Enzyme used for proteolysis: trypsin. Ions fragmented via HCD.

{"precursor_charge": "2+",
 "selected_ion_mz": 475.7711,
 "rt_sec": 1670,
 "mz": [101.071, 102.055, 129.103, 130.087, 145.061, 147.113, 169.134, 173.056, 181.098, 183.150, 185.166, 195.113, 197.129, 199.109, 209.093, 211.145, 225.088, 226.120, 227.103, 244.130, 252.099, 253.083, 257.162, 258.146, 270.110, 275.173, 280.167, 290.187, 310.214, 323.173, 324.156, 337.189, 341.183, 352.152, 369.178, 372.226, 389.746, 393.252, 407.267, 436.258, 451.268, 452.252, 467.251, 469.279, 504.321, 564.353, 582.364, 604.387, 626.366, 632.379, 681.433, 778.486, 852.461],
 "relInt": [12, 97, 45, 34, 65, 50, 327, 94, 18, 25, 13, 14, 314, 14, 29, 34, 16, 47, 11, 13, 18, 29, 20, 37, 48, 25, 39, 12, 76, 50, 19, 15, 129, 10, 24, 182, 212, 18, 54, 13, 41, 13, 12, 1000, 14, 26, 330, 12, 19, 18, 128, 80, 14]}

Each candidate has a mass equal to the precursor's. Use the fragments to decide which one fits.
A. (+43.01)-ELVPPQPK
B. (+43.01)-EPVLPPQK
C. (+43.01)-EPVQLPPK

B, which is (+43.01)-EPVLPPQK. The number of matched b and y ions is 6 for A, 11 for B and 8 for C.

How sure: high, 99%
Ions assigned:
mz,ion
101.071,imm Q
102.055,imm E
129.103,y1-H2O
130.087,y1-NH3
145.061,a1
147.113,y1
169.134,internal PV-CO
173.056,b1
183.150,internal LP-CO
195.113,internal PP
197.129,internal PV
211.145,internal LP
226.120,internal PQ
252.099,b2-H2O
257.162,y2-H2O
258.146,y2-NH3
270.110,b2
275.173,y2
310.214,internal PVL
323.173,internal PPQ
341.183,a3
369.178,b3
372.226,y3
389.746,y7++
407.267,internal PVLP
436.258,internal LPPQ
451.268,y4-H2O
452.252,y4-NH3
469.279,y4
504.321,internal PVLPP
582.364,y5
632.379,internal PVLPPQ
681.433,y6
778.486,y7